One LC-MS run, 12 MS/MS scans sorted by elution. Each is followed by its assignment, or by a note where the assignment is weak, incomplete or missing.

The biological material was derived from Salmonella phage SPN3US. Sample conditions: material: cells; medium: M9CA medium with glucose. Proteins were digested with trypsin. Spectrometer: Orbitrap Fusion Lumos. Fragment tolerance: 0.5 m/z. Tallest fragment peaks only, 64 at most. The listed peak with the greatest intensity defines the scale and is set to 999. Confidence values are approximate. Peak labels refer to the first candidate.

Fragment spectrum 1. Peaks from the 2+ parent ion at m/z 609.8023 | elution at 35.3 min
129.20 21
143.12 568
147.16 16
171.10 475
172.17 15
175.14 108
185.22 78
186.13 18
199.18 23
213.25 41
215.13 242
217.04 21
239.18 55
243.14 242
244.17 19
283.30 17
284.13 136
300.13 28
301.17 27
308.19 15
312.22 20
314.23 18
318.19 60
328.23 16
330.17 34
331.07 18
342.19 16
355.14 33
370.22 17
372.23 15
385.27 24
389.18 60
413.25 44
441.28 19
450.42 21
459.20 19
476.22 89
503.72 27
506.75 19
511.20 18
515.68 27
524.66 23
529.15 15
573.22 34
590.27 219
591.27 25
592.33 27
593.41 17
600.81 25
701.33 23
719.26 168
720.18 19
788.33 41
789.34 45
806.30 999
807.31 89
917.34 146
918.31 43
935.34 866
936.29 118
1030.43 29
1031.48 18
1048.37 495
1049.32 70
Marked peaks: y1 +R at 175.14, y2 +E[Methyl] at 318.19, y3 +A at 389.18, y4 +S at 476.22, y5 +N at 590.27, y6 +E at 719.26, y7 +S at 806.30, y8 +E at 935.34, y9 +I at 1048.37, y9(2+) at 524.66, b2 +AV at 171.10, b3 +I at 284.13, b4 +E at 413.25, y2-H2O at 300.13, y5-NH3 at 573.22, y6-H2O at 701.33, y7-H2O at 788.33, y7-NH3 at 789.34, y8-H2O at 917.34, y9-H2O at 1030.43, a2 at 143.12, a4 at 385.27, p-H2O(2+) at 600.81, y5 M+1 at 591.27, y6 M+1 at 720.18, y7 M+1 at 807.31, y8 M+1 at 936.29, y9 M+1 at 1049.32
Suggested sequence: AVIESENSAE[Methyl]R (prob. 0.90)
Intensity explained: 79%

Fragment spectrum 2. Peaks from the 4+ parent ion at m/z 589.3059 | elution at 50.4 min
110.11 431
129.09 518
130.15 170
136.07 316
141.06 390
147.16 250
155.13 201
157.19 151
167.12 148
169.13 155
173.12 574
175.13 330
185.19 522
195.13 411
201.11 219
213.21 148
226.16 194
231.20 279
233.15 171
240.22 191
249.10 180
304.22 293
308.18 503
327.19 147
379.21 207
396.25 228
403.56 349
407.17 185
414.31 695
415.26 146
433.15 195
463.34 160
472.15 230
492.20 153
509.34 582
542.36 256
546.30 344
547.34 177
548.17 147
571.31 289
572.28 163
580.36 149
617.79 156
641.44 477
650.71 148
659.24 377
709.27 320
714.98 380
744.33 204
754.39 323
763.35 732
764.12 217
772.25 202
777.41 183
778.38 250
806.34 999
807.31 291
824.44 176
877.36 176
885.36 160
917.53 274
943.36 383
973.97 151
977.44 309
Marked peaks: y1 +R at 175.13, y2 +E at 304.22, y3 +E at 433.15, y4 +L at 546.30, y5 +Y at 709.27, y6 +P at 806.34, y7 +H at 943.36, y7(2+) at 472.15, y9(2+) +YK at 617.79, y13(2+) at 824.44, y15(2+) +AN[Deamidated] at 917.53, y16(2+) +L at 973.97, b2 +VI at 213.21, b4 +GH at 407.17, b8 at 763.35, b9 +N at 877.36, a2 at 185.19, a4 at 379.21, Imm-H at 110.11, Imm-Y at 136.07, y6 M+1 at 807.31
Suggested sequence: VIGHLAN[Deamidated]GNLEYKHPYLEER at M+1 (prob. 0.85)
Intensity explained: 37%

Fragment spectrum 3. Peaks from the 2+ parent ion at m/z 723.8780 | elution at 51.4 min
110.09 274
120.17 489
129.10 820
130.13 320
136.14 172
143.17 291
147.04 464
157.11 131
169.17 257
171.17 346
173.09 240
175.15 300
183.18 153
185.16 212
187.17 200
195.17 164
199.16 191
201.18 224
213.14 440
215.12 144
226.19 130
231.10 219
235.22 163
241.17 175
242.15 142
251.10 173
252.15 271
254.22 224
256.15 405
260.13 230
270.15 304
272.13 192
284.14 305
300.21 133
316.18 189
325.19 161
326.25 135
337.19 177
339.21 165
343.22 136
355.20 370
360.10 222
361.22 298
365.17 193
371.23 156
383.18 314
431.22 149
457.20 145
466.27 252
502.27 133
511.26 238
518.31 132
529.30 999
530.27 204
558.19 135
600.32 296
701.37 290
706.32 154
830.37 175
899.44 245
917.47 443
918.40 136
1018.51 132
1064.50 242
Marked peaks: y1 +K at 147.04, y2 +L at 260.13, y3 +T at 361.22, y5 +PA at 529.30, y6 +A at 600.32, y7 +T at 701.37, y8 +E at 830.37, y9 +S at 917.47, y10 +F at 1064.50, b2 +VA at 171.17, b3 +T at 272.13, b4 +E[Dehydrated] at 383.18, b5 +F at 530.27, y1-H2O at 129.10, y3-H2O at 343.22, y5-H2O at 511.26, y9-H2O at 899.44, b3-H2O at 254.22, b4-H2O at 365.17, a2 at 143.17, a4 at 355.20, a5 at 502.27, Imm-F at 120.17
Suggested sequence: VATE[Dehydrated]FSETAPATLK (prob. 0.75) / VAT[Dehydrated]EFSETAPATLK (prob. 0.15)

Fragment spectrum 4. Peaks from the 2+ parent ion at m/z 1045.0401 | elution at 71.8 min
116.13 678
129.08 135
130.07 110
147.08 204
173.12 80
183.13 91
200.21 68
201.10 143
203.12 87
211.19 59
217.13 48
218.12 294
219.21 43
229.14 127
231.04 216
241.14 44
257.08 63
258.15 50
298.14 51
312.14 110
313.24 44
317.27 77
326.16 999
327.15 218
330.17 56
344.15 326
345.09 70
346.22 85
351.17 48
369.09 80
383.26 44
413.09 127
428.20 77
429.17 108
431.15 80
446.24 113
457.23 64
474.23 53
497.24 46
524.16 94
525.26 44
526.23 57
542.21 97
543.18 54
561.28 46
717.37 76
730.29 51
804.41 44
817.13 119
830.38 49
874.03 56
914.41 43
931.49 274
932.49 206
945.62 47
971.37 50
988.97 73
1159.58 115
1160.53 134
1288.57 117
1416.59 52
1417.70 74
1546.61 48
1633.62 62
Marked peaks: y1 +K at 147.08, y2 +A at 218.12, y3 +V at 317.27, y4 +E at 446.24, y5 +D at 561.28, y6 +R at 717.37, y7 +L at 830.38, y8 +T at 931.49, y9(2+) +D at 524.16, y10 +I at 1159.58, y12 +EQ at 1416.59, y14(2+) +SE at 817.13, b2 +IS at 201.10, b3 +E[Methyl] at 344.15, b4 +L at 457.23, y1-H2O at 129.08, y2-H2O at 200.21, y4-H2O at 428.20, y8-NH3 at 914.41, b2-H2O at 183.13, b3-H2O at 326.16, b5-H2O at 526.23, a2 at 173.12, y4-NH3 or a4 at 429.17, y8 M+1 at 932.49
Suggested sequence: ISE[Methyl]LSEEQIDTLRDEVAK (prob. 0.90)
Intensity explained: 52%

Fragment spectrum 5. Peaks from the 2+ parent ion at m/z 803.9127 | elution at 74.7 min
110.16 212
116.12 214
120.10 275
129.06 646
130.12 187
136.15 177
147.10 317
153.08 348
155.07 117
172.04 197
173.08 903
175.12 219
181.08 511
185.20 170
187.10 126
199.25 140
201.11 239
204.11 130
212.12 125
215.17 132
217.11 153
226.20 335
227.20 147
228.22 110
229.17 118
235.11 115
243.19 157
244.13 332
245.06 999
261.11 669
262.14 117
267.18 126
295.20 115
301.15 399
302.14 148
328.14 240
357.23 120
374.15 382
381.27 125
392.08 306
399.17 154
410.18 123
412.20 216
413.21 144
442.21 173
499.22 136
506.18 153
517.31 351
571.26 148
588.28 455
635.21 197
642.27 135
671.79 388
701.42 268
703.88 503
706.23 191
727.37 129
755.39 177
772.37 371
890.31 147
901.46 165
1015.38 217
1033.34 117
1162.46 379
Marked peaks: y1 +K at 147.10, y2 +N at 261.11, y3 +L at 374.15, y4 +E[Methyl] at 517.31, y5 +A at 588.28, y6 +L at 701.42, y7 +A at 772.37, y8 +E at 901.46, y9 +N at 1015.38, y10 +F at 1162.46, y12(2+) +PM[Oxidation] at 703.88, b2 +TV at 201.11, b6 at 706.23, y1-H2O at 129.06, y2-H2O at 243.19, y2-NH3 at 244.13, y5-NH3 at 571.26, y7-NH3 at 755.39, a2 at 173.08, y4-H2O or y9-H2O(2+) at 499.22, Imm-F at 120.10
Suggested sequence: TVPM[Oxidation]FNEALAE[Methyl]LNK (prob. 0.90)
Intensity explained: 45%

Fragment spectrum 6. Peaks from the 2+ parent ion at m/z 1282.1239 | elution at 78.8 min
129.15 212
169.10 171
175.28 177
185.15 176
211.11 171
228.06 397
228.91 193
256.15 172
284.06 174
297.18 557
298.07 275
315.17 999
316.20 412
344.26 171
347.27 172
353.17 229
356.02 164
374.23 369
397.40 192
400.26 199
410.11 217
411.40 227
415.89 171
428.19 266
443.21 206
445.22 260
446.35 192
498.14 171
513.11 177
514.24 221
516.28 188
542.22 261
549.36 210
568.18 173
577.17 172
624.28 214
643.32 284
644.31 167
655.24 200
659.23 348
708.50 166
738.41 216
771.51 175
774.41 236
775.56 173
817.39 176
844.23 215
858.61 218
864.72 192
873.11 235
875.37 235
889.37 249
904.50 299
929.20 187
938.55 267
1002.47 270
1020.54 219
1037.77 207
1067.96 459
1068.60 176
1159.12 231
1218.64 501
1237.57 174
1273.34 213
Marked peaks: y3 +NIK at 374.23, y4 +A at 445.22, y6 +TL at 659.23, y18(2+) at 1067.96, b2 +IN at 228.06, b3 +S at 315.17, b4 +L at 428.19, b2-NH3 at 211.11, b3-H2O at 297.18, b4-H2O at 410.11, a4 at 400.26
Suggested sequence: INSLPDDTLIC[Carbamidomethyl]C[Carbamidomethyl]AHEYTLANIK at M+2 (prob. 0.80)

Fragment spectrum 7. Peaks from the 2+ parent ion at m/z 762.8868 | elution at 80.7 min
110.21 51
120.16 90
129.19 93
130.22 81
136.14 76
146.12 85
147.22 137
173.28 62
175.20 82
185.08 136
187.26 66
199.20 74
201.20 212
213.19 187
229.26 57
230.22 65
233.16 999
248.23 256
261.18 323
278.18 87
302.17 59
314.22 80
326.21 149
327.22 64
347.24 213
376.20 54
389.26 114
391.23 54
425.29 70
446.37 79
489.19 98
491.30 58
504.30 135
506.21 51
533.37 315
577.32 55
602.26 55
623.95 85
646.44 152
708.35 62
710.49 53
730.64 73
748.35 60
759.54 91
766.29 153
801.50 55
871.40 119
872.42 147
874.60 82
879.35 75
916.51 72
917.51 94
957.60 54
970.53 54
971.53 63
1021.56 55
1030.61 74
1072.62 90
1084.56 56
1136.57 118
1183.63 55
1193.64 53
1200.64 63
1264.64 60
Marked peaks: y1 +K at 147.22, y2 +T at 248.23, y3 +V at 347.24, y4 +V at 446.37, y5 +S at 533.37, y6 +I at 646.44, y7 +L at 759.54, y8 +D at 874.60, y9 +M[Oxidation] at 1021.56, y10 +D at 1136.57, y11 +Q at 1264.64, b2 +[Delta:H(2)C(2)]-SF at 261.18, b3 +Q at 389.26, b4 +D at 504.30, b6 +M[Oxidation]D at 766.29, b7 +L at 879.35, y1-H2O at 129.19, y2-H2O at 230.22, y11-H2O(2+) at 623.95, b6-H2O at 748.35, a2 at 233.16, Imm-F at 120.16
Suggested sequence: [Delta:H(2)C(2)]-SFQDM[Oxidation]DLISVVTK (prob. 0.85)
Intensity explained: 53%

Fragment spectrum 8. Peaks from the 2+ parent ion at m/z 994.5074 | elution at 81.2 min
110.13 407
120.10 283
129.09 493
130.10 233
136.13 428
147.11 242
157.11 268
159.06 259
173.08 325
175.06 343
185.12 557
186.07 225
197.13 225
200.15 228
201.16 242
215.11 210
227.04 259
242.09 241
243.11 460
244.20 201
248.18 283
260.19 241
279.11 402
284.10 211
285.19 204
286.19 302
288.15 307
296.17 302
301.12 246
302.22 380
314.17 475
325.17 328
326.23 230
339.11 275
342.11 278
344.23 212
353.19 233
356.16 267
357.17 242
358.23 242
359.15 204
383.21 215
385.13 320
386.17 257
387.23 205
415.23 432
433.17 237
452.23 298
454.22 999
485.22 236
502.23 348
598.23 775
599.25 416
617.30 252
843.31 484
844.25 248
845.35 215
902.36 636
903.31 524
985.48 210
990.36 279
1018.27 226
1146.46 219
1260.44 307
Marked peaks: y1 +K at 147.11, y2 +T at 248.18, y4 +GQ at 433.17, y6 +LA at 617.30, y8 +PE at 843.31, y9 +F at 990.36, b2 +TA at 173.08, b3 +L at 286.19, b4 +E at 415.23, y1-H2O at 129.09, p-H2O(2+) at 985.48, Imm-H at 110.13, Imm-F at 120.10, y8 M+1 at 844.25
Suggested sequence: TALELN[Deamidated]AHFFPELAGQTK (prob. 0.85)
Intensity explained: 22%

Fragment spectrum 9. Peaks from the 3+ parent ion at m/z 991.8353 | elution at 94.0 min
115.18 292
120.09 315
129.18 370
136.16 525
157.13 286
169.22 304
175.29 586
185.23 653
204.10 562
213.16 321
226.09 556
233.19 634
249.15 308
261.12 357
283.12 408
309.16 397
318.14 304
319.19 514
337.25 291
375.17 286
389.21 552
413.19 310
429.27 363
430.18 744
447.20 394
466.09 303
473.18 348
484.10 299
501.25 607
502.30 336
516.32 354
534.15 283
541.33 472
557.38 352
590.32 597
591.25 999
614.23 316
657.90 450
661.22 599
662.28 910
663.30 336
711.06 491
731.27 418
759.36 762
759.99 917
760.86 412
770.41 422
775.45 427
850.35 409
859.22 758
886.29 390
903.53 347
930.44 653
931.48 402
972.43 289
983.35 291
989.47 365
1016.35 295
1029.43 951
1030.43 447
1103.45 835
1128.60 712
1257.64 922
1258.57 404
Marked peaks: y2 +GK at 204.10, y3 +N[Deamidated] at 319.19, y5 +SQ at 534.15, y6 +G at 591.25, y7 +A at 662.28, y8 +I at 775.45, y9 +Q at 903.53, y11 +LS at 1103.45, y17(2+) at 859.22, b6 at 731.27, b8 +QA at 930.44, b9 +V at 1029.43, b10 +V at 1128.60, b11 +E at 1257.64, b14(2+) +PQG at 770.41, y10-H2O at 972.43, b18-H2O(2+) at 983.35, a2 at 157.13, b7(2+) or y4-NH3 at 430.18, y4 or b4 at 447.20, Imm-F at 120.09, y7 M+1 at 663.30, b8 M+1 at 931.48, b9 M+1 at 1030.43, b11 M+1 at 1258.57
Suggested sequence: LADFFHQAVVEPQGM[Oxidation]AILSQIAGSQN[Deamidated]GK (prob. 0.90) / LADFFHQAVVEPQGM[Oxidation]AILSQIAGSQ[Deamidated]NGK (prob. 0.10)
Intensity explained: 45%

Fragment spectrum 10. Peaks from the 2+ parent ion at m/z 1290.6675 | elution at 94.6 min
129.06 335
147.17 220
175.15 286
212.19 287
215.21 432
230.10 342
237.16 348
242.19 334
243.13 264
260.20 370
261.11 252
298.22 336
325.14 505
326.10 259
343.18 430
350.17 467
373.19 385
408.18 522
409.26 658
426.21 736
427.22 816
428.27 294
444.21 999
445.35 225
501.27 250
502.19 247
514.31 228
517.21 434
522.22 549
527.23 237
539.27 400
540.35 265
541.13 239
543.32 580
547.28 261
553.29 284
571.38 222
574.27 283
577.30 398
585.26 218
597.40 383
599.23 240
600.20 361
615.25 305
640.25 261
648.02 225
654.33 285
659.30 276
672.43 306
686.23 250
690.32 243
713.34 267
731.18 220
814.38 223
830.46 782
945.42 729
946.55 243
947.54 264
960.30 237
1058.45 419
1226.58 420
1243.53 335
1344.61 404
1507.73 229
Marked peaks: y1 +K at 147.17, y2 +L at 260.20, y3 +L at 373.19, y5 +VA at 543.32, y6 +E at 672.43, y8 +GT at 830.46, y9 +N[Deamidated] at 945.42, y10 +L at 1058.45, y12 +GQ at 1243.53, y13 +T at 1344.61, y14 +Y at 1507.73, y23(2+) at 1226.58, b2 +QT at 230.10, b3 +I at 343.18, b9 at 960.30, y1-H2O at 129.06, y2-H2O at 242.19, b2-H2O at 212.19, b3-H2O at 325.14, b5-H2O at 539.27, b8-NH3 at 814.38, b4-H2O or y4-H2O at 426.21, b4-NH3 or y4-NH3 at 427.22, y4 or b4 at 444.21, b7-NH3 or y6-H2O at 654.33, y9 M+1 at 946.55
Suggested sequence: QTITLGGC[Carbamidomethyl]EIYTGQLN[Deamidated]GTEVALLK (prob. 0.98)
Intensity explained: 49%

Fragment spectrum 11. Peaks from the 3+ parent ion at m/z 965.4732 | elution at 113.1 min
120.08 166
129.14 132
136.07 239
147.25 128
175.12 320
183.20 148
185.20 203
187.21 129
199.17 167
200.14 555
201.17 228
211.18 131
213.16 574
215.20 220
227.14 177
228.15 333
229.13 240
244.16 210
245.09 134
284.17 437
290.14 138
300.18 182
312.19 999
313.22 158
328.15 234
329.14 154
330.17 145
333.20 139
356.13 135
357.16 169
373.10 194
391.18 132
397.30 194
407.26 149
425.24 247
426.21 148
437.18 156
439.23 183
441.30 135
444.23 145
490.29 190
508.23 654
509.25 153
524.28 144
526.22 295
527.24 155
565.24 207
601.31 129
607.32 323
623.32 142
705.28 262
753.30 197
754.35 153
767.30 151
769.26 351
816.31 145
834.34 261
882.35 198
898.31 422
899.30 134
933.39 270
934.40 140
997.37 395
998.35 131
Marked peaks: no assignments
Suggested sequence: unidentified

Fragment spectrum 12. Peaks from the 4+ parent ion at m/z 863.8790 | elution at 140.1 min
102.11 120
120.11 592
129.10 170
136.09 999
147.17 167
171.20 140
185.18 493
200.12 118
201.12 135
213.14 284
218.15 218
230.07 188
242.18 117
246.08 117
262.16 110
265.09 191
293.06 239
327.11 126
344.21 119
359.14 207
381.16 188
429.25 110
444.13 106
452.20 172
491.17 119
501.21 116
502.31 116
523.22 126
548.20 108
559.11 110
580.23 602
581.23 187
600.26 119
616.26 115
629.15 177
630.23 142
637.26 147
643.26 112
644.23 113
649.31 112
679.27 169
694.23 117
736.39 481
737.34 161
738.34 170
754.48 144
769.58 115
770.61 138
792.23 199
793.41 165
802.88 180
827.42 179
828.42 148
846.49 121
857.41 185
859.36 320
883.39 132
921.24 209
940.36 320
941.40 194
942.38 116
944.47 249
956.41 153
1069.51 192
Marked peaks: y1 +K at 147.17, y2 +A at 218.15, y3 +Y at 381.16, y4 +A at 452.20, y5 +A at 523.22, y5(2+) at 262.16, y6 +G at 580.23, y7 +V at 679.27, y8 +G at 736.39, y9 +F at 883.39, y10 +G at 940.36, y11 +E at 1069.51, b2 +ND at 230.07, b4 +RD at 501.21, b6 +GA at 629.15, b7 +Y at 792.23, b8 +E at 921.24, y1-H2O at 129.10, y2-H2O at 200.12, y2-NH3 at 201.12, p-H2O(4+) at 859.36, Imm-F at 120.11, Imm-Y at 136.09, y6 M+1 at 581.23, y8 M+1 at 737.34, y10 M+1 at 941.40
Suggested sequence: NDRDGAYESN[Deamidated]GDGFGLSATYEYEGFGVGAAYAK (prob. 0.70) / NDR[Deamidated]DGAYESNGDGFGLSATYEYEGFGVGAAYAK (prob. 0.10)